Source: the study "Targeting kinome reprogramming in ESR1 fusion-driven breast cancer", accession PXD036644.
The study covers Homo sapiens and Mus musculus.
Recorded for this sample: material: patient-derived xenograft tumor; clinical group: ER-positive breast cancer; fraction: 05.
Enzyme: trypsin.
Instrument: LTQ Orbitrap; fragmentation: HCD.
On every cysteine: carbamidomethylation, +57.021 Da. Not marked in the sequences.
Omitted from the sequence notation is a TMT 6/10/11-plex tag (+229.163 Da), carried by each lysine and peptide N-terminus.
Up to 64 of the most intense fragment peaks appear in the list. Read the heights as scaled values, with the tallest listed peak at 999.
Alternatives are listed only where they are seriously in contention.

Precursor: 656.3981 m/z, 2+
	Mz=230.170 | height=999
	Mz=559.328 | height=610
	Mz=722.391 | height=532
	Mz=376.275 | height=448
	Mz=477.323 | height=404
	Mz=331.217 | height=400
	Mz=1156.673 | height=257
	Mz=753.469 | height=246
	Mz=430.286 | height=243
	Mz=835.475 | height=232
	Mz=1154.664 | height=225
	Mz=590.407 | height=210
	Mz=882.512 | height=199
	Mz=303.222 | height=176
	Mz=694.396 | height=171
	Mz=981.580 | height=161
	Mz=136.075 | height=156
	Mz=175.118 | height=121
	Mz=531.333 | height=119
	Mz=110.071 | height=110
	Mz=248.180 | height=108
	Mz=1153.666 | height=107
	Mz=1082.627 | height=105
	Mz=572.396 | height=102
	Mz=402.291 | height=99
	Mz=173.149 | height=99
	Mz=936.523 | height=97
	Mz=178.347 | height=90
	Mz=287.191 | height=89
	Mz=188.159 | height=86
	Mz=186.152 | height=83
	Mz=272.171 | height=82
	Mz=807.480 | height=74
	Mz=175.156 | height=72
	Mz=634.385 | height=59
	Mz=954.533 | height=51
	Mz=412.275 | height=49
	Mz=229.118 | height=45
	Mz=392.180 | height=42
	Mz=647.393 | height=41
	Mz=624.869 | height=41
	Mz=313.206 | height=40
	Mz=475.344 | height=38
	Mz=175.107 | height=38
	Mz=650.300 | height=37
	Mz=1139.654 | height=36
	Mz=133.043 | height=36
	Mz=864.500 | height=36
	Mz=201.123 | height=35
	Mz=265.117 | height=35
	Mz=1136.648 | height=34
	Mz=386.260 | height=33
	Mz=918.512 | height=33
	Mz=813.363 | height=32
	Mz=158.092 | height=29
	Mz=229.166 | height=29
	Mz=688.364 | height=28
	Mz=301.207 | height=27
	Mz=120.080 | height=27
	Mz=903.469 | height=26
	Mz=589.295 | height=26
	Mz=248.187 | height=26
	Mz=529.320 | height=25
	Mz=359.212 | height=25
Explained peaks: 136.075 [Imm-Y] | 201.123 [int. VE-28] | 229.118 [int. VE] | 230.170 [tag ion] | 303.222 [a1] | 331.217 [b1] | 376.275 [y1] | 392.180 [int. VEY] | 402.291 [a2] | 412.275 [b2-18] | 430.286 [b2] | 477.323 [y2] | 531.333 [a3] | 559.328 [b3] | 572.396 [y3-18] | 590.407 [y3] | 647.393 [p-18^2] | 694.396 [a4] | 722.391 [b4] | 753.469 [y4] | 807.480 [a5] | 835.475 [b5] | 864.500 [y5-18] | 882.512 [y5] | 918.512 [b6-18] | 936.523 [b6] | 981.580 [y6]
Sequence: TVEYITK
Estimated confidence: 99%
Could also be: none in contention
PTMs: only the fixed ones | Mass error: -2.7 ppm | Intensity explained: 71% | Bonds covered: 6 of 6 | Organism: Homo sapiens | Measured neutral mass: 1310.782 Da